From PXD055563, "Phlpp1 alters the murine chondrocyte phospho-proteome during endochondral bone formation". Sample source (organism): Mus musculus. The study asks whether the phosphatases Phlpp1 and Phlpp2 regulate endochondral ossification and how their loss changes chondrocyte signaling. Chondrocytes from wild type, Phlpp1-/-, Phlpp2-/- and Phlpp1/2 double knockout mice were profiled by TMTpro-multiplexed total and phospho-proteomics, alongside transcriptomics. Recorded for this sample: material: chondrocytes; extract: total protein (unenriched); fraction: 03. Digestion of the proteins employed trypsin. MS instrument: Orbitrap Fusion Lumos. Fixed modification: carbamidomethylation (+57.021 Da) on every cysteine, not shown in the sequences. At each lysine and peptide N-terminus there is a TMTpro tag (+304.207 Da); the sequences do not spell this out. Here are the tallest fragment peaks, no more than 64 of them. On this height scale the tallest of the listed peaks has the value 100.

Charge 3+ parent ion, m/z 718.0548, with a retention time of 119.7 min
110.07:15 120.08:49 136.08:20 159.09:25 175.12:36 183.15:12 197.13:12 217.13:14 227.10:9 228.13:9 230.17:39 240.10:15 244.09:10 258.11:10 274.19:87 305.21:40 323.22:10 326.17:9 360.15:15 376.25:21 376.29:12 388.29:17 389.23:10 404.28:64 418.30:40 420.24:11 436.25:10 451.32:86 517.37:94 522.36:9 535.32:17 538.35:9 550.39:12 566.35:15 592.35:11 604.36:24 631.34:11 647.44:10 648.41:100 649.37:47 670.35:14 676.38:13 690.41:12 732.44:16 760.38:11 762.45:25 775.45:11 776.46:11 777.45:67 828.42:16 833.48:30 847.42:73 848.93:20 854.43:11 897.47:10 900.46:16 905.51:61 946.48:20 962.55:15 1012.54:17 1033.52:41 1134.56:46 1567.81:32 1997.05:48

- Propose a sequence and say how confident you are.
  VLMEQLTSVSEELDVR (99%)

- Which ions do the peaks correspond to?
  175.12	y1
274.19	y2
631.34	y5
760.38	y6
847.42	y7
946.48	y8
1033.52	y9
1134.56	y10
404.28	b1
517.37	b2
648.41	b3
777.45	b4
905.51	b5
376.29	a1
240.10	EQ-H2O internal
258.11	EQ internal
305.21	tag ion

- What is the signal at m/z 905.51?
  m/z 905.51 is due to b5, that is, the first 5 residues (VLMEQ), charge 1+.